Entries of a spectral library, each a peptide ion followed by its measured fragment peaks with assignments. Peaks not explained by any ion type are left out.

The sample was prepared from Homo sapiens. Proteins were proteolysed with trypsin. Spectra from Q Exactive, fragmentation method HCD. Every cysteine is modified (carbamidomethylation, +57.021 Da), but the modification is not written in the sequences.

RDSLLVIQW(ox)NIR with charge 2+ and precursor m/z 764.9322
112.087, 41 immonium R-NH3
157.108, 80 y1-H2O
158.092, 34 y1-NH3
175.119, 341 y1
255.109, 51 b2-NH3
271.176, 34 y2-NH3
272.135, 193 b2
288.203, 45 y2
317.123, 27 internal-W(ox)N
342.139, 26 b3-NH3
359.166, 35 b3
385.219, 43 y3-NH3
472.250, 30 b4
557.338, 25 a5
568.308, 48 b5-NH3
585.333, 86 b5
586.306, 114 y4-H2O
604.318, 32 y4
656.410, 53 a6
667.377, 51 b6-NH3
684.401, 196 b6
732.378, 48 y5
755.925, 233 parent-H2O(2+)
756.418, 999 parent-NH3(2+)
769.490, 57 a7
797.485, 168 b7
845.461, 112 y6
897.546, 45 a8
908.518, 80 b8-NH3
925.544, 224 b8
944.527, 133 y7
1057.611, 103 y8
1127.617, 53 b9
1170.699, 71 y9
1213.667, 27 a10
1241.661, 121 b10
1257.728, 247 y10
1326.750, 115 a11
1354.745, 119 b11
1372.755, 162 y11
Confidence in the match: 90%

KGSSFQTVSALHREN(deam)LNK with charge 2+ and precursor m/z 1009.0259
374.239, 83 y3
464.213, 51 internal-SFQT
489.267, 50 y4
507.255, 29 b5
635.313, 101 b6
691.364, 65 b13-H2O(2+)
736.360, 64 b7
774.408, 86 y6
822.407, 200 b15(2+)
835.431, 190 b8
878.954, 134 b16(2+)
911.466, 159 y7
916.464, 69 y16(2+)
922.467, 53 b9
927.463, 144 b17-NH3(2+)
935.971, 613 b17(2+)
944.977, 721 y17(2+)
993.498, 66 b10
1000.019, 571 parent-H2O(2+)
1000.516, 999 parent-NH3(2+)
1024.552, 118 y8
1095.586, 105 y9
1106.578, 76 b11
1165.597, 54 y10-NH3
1182.618, 343 y10
1243.643, 56 b12
1281.687, 143 y11
1382.738, 222 y12
1493.772, 30 y13-NH3
1510.789, 136 y13
1643.816, 90 b15
1657.858, 55 y14
Confidence in the match: 99%